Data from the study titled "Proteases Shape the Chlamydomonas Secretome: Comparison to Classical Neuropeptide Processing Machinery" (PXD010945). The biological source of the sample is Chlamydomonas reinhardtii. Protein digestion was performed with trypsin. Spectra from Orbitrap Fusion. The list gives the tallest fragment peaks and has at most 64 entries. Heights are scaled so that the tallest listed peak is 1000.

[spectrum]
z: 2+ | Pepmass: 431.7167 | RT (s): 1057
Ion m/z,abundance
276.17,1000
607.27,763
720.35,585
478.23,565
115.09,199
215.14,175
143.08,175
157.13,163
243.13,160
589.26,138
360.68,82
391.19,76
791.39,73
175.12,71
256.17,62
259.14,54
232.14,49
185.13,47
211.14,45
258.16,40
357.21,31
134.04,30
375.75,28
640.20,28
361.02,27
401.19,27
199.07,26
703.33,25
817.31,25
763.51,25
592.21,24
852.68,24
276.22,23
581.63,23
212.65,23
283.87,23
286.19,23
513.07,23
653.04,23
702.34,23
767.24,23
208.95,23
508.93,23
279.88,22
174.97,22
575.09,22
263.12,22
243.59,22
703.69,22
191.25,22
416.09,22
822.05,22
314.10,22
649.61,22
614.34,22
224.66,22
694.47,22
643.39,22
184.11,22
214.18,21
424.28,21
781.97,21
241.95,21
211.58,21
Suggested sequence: AALESDTR (prob. 99%)
Modifications: none; Chemical formula: C34H59N11O15; Precursor mass error: -0.4 ppm; Share of listed intensity explained: 81%; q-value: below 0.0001; Protein: Uncharacterized protein (CHLRE_06g294950v5, A0A2K3DQI2); Order taken from the database: none
Assignments:
ion	m/z
a2	115.09
b2	143.08
int. AL-CO	157.13
y1	175.12
int. AL	185.13
int. LE-CO	215.14
int. LE	243.13
b3	256.17
y2-H2O	258.16
y2-NH3	259.14
y2	276.17
y6++	360.68
y3	391.19
y4	478.23
y5-H2O	589.26
y5	607.27
y6-H2O	702.34
y6-NH3	703.33
y6	720.35
y7	791.39